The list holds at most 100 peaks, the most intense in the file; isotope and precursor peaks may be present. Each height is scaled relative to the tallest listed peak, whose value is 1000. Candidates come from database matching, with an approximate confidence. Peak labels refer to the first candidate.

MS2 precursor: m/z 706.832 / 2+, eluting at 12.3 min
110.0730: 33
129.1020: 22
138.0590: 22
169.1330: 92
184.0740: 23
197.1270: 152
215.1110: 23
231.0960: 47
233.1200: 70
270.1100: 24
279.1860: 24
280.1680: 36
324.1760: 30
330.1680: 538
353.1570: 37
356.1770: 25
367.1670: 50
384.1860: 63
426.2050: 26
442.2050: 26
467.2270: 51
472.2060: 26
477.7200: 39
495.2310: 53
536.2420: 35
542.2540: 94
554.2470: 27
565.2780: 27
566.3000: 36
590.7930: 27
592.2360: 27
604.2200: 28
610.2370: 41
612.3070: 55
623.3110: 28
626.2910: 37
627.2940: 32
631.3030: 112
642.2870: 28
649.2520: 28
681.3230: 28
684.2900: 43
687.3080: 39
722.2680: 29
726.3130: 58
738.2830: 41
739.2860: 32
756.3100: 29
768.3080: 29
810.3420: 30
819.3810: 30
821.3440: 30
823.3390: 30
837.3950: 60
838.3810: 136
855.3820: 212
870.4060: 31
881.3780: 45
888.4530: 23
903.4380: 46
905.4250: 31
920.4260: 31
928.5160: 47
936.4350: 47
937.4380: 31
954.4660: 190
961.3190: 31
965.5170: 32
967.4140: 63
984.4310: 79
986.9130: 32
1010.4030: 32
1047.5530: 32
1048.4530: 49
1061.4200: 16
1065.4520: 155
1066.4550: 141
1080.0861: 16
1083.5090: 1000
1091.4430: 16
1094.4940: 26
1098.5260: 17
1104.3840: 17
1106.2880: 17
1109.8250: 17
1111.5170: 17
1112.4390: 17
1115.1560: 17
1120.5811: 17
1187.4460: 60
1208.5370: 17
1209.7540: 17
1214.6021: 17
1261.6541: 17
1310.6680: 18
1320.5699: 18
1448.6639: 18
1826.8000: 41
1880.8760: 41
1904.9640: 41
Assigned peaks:
169.1330 a2
197.1270 b2
215.1110 y2-H2O
231.0960 int TE
233.1200 y2
330.1680 y3
384.1860 int PANT
472.2060 int ENEV
612.3070 b6
687.3080 y6
726.3130 b7
837.3950 b8-H2O
838.3810 b8-NH3
855.3820 b8
936.4350 b9-H2O
937.4380 b9-H2O+i
954.4660 b9
1065.4520 b10-H2O
1066.4550 b10-H2O+i
1083.5090 b10
1261.6541 b12-H2O
Proposed sequence: VPANTENEVEPVD
Estimated confidence: very high
Elemental formula: C59H93N15O25
Calculated mass: 1411.6467 Da
Intensity explained: 55%
Bonds covered: 7 of 12
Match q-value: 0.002
From protein: Amyloid-beta precursor protein (APP, P05067)
Protein positions: 629-641
Taxon: Homo sapiens
Observed mass: 1411.649 Da
Order not fixed by the main ion series: V1-P2, A3-E6, V12-D13

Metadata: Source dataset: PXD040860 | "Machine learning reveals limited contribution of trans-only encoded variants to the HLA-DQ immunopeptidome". The specimen is from Homo sapiens. Conditions of this sample: run type: fraction series; strain: IHW09031; material: HLA-homozygous B lymphoblastoid cells; medium: RPMI with 15% fetal bovine serum and sodium pyruvate; extract: HLA-DQ-bound peptides (SPVL3 antibody affinity eluate); fraction: RP-HPLC fraction 16. Digestion enzyme: none used. Source instrument: TripleTOF 5600.